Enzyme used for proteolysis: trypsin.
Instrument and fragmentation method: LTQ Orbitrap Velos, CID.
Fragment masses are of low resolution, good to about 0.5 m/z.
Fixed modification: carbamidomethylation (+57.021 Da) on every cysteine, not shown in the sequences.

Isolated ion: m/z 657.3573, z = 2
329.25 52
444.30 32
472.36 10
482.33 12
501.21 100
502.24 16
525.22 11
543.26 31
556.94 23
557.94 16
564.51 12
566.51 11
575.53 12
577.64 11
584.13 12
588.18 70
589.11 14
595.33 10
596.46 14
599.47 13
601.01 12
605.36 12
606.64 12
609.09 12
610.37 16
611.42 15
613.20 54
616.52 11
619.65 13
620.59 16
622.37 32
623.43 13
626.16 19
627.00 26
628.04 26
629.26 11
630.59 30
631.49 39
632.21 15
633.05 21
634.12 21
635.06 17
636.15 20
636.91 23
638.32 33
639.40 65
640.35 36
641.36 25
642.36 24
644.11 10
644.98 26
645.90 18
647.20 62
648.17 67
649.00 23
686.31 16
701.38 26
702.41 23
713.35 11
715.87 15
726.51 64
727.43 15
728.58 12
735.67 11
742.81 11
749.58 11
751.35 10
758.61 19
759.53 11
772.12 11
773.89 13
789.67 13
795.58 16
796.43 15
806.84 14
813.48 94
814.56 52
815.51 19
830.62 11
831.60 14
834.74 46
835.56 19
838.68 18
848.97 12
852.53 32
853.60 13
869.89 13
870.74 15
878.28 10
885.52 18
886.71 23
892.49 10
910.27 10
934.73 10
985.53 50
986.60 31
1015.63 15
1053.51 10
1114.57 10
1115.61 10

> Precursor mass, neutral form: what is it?
The neutral mass is 1312.700 Da, from (m/z − 1.00728) × 2.

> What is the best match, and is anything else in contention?
DIVTALLSGDPGR
ID confidence: 99%

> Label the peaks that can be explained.
501.21 -> y5; 813.48 -> b8; 588.18 -> y6; 648.17 -> precursor-H2O²⁺; 726.51 -> b7; 329.25 -> y3; 985.53 -> b10; 444.30 -> y4; 852.53 -> b9-H2O; 986.60 -> y10; 543.26 -> y11²⁺; 701.38 -> y7; 885.52 -> y9; 502.24 -> y5+i; 727.43 -> b7+i; 589.11 -> y6+i; 853.60 -> b9-H2O+i; 482.33 -> b5-H2O; 595.33 -> b6-H2O

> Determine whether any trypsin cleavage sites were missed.
Missed cleavages: none.